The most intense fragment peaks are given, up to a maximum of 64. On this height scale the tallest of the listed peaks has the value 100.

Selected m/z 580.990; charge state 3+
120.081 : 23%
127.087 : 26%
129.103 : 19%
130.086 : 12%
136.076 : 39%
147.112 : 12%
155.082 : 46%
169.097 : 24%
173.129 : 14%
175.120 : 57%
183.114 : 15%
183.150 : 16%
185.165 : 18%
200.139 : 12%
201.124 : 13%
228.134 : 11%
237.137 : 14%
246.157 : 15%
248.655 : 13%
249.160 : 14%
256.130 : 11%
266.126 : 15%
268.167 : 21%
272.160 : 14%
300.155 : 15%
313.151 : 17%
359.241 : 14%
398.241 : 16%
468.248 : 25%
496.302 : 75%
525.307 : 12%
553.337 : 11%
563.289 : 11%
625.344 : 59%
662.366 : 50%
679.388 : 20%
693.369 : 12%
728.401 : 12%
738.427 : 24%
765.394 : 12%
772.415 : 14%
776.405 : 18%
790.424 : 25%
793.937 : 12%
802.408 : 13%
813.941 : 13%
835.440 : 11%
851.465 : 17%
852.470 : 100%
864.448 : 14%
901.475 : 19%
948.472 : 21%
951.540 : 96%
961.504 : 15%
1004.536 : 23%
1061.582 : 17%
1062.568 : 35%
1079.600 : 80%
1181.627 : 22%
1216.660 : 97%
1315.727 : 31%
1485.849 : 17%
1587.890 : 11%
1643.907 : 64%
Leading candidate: (+42.01)-PERRTVALVTLGC(+57.02)AR
Match probability: 0.90
Mods: acetylation on the N-terminus and carbamidomethylation on C13 | Calculated monoisotopic mass: 1739.9465 Da | Source protein: Ribosomal protein uS12 methylthiotransferase RimO (rimO, A0ABY3YWY8) | Residues: 2-16 | Species: Streptomyces rimosus | Observed mass: 1739.948 Da | Order taken from the database: P1-A7, V9-C13
Marked peaks: {"y1": 175.120, "y2": 246.157, "y7": 776.405, "b7": 852.470, "y13-NH3++": 728.401, "b7-NH3": 835.440}

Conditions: The sample was obtained from Streptomyces rimosus subsp. rimosus. The sample: material: cells. For digestion, trypsin was used. Instrument used: Q Exactive HF. Peaks come from MaxQuant's processed lists, in which most multiply charged fragments are given as 1+.